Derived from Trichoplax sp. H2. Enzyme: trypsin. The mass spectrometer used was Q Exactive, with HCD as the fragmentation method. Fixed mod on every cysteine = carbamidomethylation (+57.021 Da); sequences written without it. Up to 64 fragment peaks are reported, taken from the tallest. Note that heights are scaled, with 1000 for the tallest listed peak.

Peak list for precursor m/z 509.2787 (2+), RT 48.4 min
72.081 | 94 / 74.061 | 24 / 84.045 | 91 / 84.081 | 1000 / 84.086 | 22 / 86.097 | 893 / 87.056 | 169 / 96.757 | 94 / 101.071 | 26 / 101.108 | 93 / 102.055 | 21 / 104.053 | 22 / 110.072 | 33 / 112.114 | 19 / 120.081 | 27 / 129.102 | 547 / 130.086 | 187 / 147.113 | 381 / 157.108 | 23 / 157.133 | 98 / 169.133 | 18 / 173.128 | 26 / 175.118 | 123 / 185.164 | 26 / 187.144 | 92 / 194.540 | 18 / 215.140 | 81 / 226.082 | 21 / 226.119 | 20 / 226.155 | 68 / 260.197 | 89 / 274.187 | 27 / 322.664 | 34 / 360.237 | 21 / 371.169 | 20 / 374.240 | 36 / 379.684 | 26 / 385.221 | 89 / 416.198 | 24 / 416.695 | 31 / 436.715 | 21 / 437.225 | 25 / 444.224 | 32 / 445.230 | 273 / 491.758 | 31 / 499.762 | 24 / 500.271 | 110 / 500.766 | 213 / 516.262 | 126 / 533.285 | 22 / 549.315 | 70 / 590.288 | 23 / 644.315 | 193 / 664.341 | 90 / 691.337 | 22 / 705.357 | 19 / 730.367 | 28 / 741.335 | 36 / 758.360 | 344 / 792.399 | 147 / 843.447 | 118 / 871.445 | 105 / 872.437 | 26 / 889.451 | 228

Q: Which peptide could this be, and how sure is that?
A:
#1 KPQDFQVR	very high

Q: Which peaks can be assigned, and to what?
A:
- y1, 175.12
- y2, 274.19
- y4, 549.32
- y5, 664.34
- y6, 792.40
- y7, 889.45
- y7^2+, 445.23
- b2, 226.16
- y1-H2O, 157.11
- y3-NH3, 385.22
- y7-H2O, 871.45
- y7-NH3^2+, 436.72
- b4-H2O^2+, 226.12
- a1, 101.11
- precursor-H2O^2+, 500.27
- precursor-NH3^2+, 500.77
- immonium V, 72.08
- immonium Q-NH3, 84.05
- immonium K-NH3, 84.08
- immonium Q, 101.07
- immonium F, 120.08

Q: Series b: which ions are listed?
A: b2.

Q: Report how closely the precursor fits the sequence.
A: Theory gives m/z 509.2774; the error is then +2.5 ppm.

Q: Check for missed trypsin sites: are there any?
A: No missed sites.

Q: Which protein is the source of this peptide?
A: C2 domain-containing protein (TRIADDRAFT_28445, B3S2V0, Trichoplax adhaerens), residues 140 to 147; it is shared, with other genes numbering 1.